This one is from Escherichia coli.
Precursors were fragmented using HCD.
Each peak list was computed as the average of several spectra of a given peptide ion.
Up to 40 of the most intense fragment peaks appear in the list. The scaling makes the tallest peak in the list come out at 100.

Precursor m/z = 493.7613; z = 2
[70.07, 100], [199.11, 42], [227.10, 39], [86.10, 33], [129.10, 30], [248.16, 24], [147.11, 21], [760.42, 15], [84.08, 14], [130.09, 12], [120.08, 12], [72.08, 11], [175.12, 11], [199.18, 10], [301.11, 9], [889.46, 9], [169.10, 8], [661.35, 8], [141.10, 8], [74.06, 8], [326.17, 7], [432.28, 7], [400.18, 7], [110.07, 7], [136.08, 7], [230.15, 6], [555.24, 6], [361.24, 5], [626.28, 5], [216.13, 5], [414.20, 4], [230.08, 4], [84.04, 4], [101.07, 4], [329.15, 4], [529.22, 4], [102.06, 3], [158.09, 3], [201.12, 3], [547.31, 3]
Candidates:
1. PEVNDAITK - 0.99
Modified residues: none | Elemental formula: C42H71N11O16 | Calculated mass: 985.5080 Da | Protein's organism: Escherichia coli
Fragment annotation: 70.07 (imm P), 72.08 (imm V), 74.06 (imm T), 84.04 (imm E-H2O), 84.08 (imm K-NH3), 86.10 (imm L/I), 102.06 (imm E), 129.10 (y1-H2O+), 130.09 (y1-NH3+), 147.11 (y1+), 199.11 (a2+), 227.10 (b2+), 230.08 (int ND), 230.15 (y2-H2O+), 248.16 (y2+), 301.11 (int NDA), 326.17 (b3+), 329.15 (int VND), 361.24 (y3+), 400.18 (int VNDA), 414.20 (int NDAI), 432.28 (y4+), 547.31 (y5+), 555.24 (b5+), 626.28 (b6+), 661.35 (y6+), 760.42 (y7+), 889.46 (y8+)